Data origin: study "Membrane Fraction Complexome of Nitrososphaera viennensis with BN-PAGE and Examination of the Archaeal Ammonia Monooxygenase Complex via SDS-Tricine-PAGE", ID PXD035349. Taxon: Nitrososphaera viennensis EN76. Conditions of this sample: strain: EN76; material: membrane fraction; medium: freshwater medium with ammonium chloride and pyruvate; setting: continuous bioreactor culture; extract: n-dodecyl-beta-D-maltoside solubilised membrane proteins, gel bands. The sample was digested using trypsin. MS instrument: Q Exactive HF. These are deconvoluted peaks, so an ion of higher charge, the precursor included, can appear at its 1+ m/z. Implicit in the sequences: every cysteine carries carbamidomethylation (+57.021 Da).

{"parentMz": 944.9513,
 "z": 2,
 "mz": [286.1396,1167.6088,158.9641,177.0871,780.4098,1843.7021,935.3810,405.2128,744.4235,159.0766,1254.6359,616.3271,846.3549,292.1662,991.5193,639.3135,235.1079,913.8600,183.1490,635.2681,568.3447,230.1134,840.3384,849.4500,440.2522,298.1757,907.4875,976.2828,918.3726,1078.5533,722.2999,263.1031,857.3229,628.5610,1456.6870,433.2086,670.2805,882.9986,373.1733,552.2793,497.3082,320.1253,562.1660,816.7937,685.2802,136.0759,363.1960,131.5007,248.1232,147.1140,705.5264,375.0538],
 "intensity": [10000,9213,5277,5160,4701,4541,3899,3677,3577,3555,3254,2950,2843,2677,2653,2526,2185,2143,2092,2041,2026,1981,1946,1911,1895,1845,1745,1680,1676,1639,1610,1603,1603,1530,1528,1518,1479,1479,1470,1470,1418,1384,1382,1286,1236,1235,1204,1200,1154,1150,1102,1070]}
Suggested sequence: LGDFSDSPYYKPISAASA [99%]
Modified residues: none; Precursor error: -0.5 ppm; Species: Nitrososphaera viennensis; Precursor neutral mass: 1887.888 Da; Specificity: one end was not made by the enzyme; Order not shown by the fragments: L1-D3, S5-D6, P8-Y9, P12-A15, S17-A18
Assignments:
mz,ion
136.0759,Imm-Y
159.0766,y2-H2O
177.0871,y2
230.1134,y3-H2O
248.1232,y3
286.1396,b3
298.1757,internal PIS
320.1253,internal GDF
405.2128,a4
433.2086,b4
440.2522,internal PISAA
552.2793,internal PYYK
616.3271,y7
635.2681,b6
722.2999,b7
744.4235,y8
907.4875,y9
1167.6088,y11
1254.6359,y12
1456.6870,y14